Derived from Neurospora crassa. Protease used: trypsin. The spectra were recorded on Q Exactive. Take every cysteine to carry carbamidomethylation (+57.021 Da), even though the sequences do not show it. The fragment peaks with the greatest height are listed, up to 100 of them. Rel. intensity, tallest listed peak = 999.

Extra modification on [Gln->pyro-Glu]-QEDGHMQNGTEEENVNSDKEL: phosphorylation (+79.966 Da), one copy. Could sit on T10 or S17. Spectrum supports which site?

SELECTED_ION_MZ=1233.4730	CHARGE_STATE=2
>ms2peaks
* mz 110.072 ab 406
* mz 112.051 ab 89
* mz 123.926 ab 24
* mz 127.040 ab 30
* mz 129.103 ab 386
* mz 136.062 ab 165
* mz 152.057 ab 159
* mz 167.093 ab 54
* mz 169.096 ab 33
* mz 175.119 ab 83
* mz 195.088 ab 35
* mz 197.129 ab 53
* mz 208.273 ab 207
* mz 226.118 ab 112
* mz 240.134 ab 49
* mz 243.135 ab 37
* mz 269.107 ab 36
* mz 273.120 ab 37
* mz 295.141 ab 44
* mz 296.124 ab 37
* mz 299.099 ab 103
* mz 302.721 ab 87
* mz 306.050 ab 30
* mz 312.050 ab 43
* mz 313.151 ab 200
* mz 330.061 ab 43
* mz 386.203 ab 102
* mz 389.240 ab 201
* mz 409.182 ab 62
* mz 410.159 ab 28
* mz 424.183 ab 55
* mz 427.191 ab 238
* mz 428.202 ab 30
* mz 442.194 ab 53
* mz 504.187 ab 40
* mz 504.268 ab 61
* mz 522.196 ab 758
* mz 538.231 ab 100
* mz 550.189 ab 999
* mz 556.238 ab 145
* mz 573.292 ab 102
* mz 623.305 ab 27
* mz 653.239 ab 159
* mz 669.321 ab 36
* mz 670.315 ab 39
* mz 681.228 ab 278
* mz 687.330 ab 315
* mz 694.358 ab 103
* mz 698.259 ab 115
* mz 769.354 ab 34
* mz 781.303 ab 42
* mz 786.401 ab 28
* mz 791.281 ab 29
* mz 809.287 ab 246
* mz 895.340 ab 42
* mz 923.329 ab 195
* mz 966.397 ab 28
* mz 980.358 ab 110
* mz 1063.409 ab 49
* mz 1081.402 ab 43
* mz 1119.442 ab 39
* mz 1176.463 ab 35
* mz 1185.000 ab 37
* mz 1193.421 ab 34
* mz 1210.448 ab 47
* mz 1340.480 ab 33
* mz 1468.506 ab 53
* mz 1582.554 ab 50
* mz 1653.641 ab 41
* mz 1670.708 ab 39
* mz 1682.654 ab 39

The site is S17, and the peptide is written [Gln->pyro-Glu]-QEDGHMQNGTEEENVNS[Phospho]DKEL. The ion evidence from b10 at 1081.402, b11 at 1210.448 and b14 at 1582.554 matches a modified S17 and not a modification on T10.

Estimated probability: 99%
Peak assignments: 389.24 is y3; 504.27 is y4; 550.19 is b5; 681.23 is b6; 809.29 is b7; 923.33 is b8; 980.36 is b9; 1081.40 is b10; 1210.45 is b11; 1582.55 is b14; 243.14 is y2-H2O; 573.29 is y5-H3PO4; 687.33 is y6-H3PO4; 786.40 is y7-H3PO4; 791.28 is b7-H2O; 1193.42 is b11-NH3; 522.20 is a5; 653.24 is a6; 895.34 is a8; 167.09 is GH-CO internal; 195.09 is GH internal; 269.11 is HM internal; 273.12 is NGT internal; 110.07 is H immonium